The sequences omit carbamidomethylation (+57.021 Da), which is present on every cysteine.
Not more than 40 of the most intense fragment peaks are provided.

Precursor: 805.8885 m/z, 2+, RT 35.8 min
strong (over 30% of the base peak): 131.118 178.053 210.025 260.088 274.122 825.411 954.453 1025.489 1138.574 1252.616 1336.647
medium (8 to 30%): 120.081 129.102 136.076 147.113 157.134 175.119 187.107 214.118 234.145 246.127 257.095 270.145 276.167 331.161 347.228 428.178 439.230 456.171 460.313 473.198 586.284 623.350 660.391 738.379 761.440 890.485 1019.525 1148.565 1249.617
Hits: {"SGDVNLAESDLAYTR": "almost certain"}
Mods: none
Molecular formula: C67H107N19O27
Calculated monoisotopic mass: 1609.7584 Da
Matched intensity: 47%
From protein: Spermine synthase (SMS, P52788)
Location: 165-179
Species: Homo sapiens
Precursor neutral mass: 1609.762 Da
Order not fixed by the main ion series: S1-D3, L11-A12
Annotated peaks: 1025.489: y9, 260.088: b3, 954.453: y8, 1252.616: y11, 825.411: y7, 1138.574: y10, 623.350: y5, 175.119: y1, 456.171: b5-NH3, 136.076: immonium Y, 586.284: b6, 439.230: y3, 473.198: b5, 214.118: internal VN, 738.379: y6, 276.167: y2

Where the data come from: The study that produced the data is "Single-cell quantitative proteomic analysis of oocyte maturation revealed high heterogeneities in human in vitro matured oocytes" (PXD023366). The biological source of the sample is Homo sapiens. Sample details: material: oocyte (single cell); time: germinal vesicle stage; treatment: none (immature). Proteolytic enzyme: trypsin. These are HCD spectra acquired on Q Exactive HF.